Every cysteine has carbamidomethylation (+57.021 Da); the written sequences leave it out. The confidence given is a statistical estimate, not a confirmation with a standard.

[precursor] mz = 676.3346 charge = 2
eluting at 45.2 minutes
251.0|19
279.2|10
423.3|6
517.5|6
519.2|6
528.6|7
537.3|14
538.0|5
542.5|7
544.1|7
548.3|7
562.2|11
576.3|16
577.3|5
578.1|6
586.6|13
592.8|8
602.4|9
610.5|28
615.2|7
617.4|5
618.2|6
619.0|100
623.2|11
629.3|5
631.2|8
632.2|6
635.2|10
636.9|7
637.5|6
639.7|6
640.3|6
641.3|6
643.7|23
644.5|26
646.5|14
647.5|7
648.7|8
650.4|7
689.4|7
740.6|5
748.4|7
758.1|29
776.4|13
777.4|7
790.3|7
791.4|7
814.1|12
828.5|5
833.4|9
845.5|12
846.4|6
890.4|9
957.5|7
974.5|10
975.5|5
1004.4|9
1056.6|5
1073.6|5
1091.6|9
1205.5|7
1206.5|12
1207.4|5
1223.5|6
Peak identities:
- y5, 519.2
- y6 +G, 576.3
- y7 +I, 689.4
- y8 +R, 845.5
- y8++, 423.3
- y9 +E, 974.5
- y11++ +YV, 619.0
- b2 +DY, 279.2
- b6, 776.4
- b7 +G, 833.4
- b8 +G, 890.4
- b9 +N, 1004.4
- b10 +S, 1091.6
- b11 +N, 1205.5
- y8-NH3, 828.5
- y9-NH3, 957.5
- y10-NH3, 1056.6
- a2, 251.0
- a6, 748.4
- y10++ or b10-H2O++, 537.3
- y6 M+1, 577.3
- b6 M+1, 777.4
- y8 M+1, 846.4
- y9 M+1, 975.5
Assignment: DYVERIGGNSNK
Estimated probability: 0.99
Precursor mass error: +1.4 ppm | Explained intensity: 45% | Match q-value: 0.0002 | Protein's organism: Schizosaccharomyces pombe | Observed mass: 1350.655 Da | Order taken from the database: none

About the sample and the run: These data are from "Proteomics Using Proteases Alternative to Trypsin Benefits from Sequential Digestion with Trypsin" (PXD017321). This one is from Schizosaccharomyces pombe OY26. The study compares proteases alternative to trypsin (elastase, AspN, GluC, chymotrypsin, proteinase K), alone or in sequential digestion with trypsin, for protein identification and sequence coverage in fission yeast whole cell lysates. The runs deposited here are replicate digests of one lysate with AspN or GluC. Recorded for this sample: strain: oy26; material: whole cell lysate; extract: in-gel digest with AspN. Peptides were produced with Asp-N as the protease. Fragmentation: CID; instrument: LTQ Orbitrap Elite. Fragments were measured at unit resolution, so match them within 0.5 m/z.